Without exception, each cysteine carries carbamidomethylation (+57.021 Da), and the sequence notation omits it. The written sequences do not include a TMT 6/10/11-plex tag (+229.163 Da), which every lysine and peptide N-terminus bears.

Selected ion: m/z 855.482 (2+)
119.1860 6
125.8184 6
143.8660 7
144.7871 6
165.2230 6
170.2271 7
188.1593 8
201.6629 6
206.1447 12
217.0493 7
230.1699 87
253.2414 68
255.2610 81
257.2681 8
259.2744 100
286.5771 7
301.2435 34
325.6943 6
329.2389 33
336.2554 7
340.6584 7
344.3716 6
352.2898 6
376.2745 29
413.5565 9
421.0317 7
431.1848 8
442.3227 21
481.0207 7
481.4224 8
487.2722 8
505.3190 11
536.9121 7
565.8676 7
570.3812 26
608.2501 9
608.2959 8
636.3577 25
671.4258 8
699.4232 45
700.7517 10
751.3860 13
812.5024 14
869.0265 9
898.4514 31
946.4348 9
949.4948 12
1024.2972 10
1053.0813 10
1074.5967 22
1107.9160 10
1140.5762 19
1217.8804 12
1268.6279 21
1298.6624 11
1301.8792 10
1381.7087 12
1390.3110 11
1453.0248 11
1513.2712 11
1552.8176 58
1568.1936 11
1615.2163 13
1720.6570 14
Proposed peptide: VLQEIFDMEK 99%
Mods: only the fixed ones
From protein: Tektin (MGAL_10B026084, A0A8B6GHQ1)
Position in protein: 420-429
Protein's organism: Mytilus galloprovincialis
Neutral mass: 1708.949 Da
Residues whose order the peaks leave open: none
Explained peaks:
230.17  cleaved tag
301.24  a1
329.24  b1
376.27  y1
442.32  b2
505.32  y2
570.38  b3
636.36  y3
671.43  a4
699.42  b4
751.39  y4
812.50  b5
898.45  y5
1074.60  b7
1140.58  y7
1268.63  y8
1381.71  y9

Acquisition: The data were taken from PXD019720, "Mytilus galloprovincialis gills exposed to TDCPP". Organism(s): Mytilus galloprovincialis. Conditions of this sample: run type: fraction series; material: gills; mixed conditions: control, solvent control (acetone) and TDCPP 10 µg/L at 7 and 28 days; extract: high pH reversed-phase peptide fraction; fraction: fraction 4. Proteolysis was carried out with trypsin. The spectra were recorded on LTQ Orbitrap Elite.